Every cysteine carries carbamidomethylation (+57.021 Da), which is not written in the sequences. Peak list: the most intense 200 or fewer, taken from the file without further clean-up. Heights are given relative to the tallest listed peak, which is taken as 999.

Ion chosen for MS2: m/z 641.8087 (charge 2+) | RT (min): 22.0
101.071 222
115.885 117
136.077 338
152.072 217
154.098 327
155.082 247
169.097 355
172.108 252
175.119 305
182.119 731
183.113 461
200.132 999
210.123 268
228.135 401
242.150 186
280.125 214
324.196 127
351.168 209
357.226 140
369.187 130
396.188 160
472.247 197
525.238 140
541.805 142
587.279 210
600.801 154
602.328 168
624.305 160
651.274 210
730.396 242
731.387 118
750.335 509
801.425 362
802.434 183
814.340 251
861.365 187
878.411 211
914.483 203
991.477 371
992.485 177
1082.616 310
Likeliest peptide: QVLQYDDVM(ox)R
Posterior probability: 0.90
PTMs: oxidation on M9; Chemical formula: C54H87N15O19S; Monoisotopic mass: 1281.6023 Da; Cleavages seen: 4 of 9; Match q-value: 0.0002; Protein match: Protein translocase subunit SecA (secA, Q04J70); Location: 595-604
Annotation: 228.14 (b2), 136.08 (imm. Y), 175.12 (y1), 210.12 (b2-18), 814.34 (y6), 101.07 (a1), 651.27 (y5), 587.28 (y5-64), 357.23 (y3-64), 324.20 (b3-17)

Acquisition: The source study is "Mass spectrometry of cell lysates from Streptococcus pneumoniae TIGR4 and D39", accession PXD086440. Organisms in this study: Streptococcus pneumoniae TIGR4 and Streptococcus pneumoniae D39. Conditions of this sample: strain: TIGR4; genotype: wild type; material: cell lysate; extract: size-exclusion fractions 4-5, >10 kDa, SDS-PAGE band. The peptides result from digestion with trypsin. Data acquired on Q Exactive HF.